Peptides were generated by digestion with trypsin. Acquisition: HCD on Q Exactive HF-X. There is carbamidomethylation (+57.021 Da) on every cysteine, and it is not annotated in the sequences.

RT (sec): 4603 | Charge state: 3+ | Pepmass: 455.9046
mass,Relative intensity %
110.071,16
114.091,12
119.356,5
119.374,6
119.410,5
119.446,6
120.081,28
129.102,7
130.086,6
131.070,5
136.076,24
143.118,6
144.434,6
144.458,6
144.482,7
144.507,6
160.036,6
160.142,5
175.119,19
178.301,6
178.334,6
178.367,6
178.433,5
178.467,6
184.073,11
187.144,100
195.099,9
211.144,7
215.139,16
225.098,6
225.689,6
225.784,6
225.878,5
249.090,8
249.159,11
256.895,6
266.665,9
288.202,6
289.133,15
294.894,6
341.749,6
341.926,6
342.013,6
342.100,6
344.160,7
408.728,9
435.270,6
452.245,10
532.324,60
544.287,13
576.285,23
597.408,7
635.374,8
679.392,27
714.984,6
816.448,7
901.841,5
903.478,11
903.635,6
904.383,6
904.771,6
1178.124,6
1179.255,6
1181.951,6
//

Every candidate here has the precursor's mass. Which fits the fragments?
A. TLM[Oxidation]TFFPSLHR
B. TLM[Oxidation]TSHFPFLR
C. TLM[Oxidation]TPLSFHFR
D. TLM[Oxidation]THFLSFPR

Answer: B
The counts of b and y ions that match are 5 for A, 13 for B, 5 for C and 5 for D.

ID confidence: very high, 99%
Matched peaks: 187.144 a2; 532.324 y4; 120.081 F immonium; 679.392 y5; 576.285 y9++; 175.119 y1; 215.139 b2; 110.071 H immonium; 544.287 y9-CH4SO++; 903.478 y7; 452.245 y7++; 266.665 y4++; 408.728 y6++; 249.090 internal-M[Oxidation]T; 816.448 y6; 344.160 b6++; 288.202 y2; 435.270 y3; 225.098 internal-SH